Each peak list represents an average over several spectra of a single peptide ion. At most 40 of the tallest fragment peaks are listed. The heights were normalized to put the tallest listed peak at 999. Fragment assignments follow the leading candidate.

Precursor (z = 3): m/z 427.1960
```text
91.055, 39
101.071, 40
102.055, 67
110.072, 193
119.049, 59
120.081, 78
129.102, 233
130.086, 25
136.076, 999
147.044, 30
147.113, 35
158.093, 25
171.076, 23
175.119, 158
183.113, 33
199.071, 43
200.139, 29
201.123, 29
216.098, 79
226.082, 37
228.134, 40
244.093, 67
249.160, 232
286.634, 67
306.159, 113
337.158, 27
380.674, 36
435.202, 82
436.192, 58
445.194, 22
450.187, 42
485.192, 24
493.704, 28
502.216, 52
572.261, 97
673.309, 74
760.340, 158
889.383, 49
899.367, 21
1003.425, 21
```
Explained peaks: 102.055 imm(E), 110.072 imm(H), 136.076 imm(Y), 158.093 y1-NH3, 175.119 y1, 200.139 internal LN-CO, 216.098 internal NE-CO, 226.082 internal NE-H2O, 228.134 internal LN, 244.093 internal NE, 249.160 a2, 286.634 y4(2+), 306.159 y2, 337.158 y5(2+), 380.674 y6(2+), 435.202 y3, 436.192 y7-H2O(2+), 445.194 y7(2+), 493.704 y8-NH3(2+), 502.216 y8(2+), 572.261 y4, 673.309 y5, 760.340 y6, 889.383 y7, 1003.425 y8
Candidate sequences:
  YLNESTHEMR (99%)
Mods: none; Explained intensity: 79%; Cleavages seen: 8 of 9; Species: Escherichia coli

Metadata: Species of origin: Escherichia coli. Peptide fragmentation: HCD.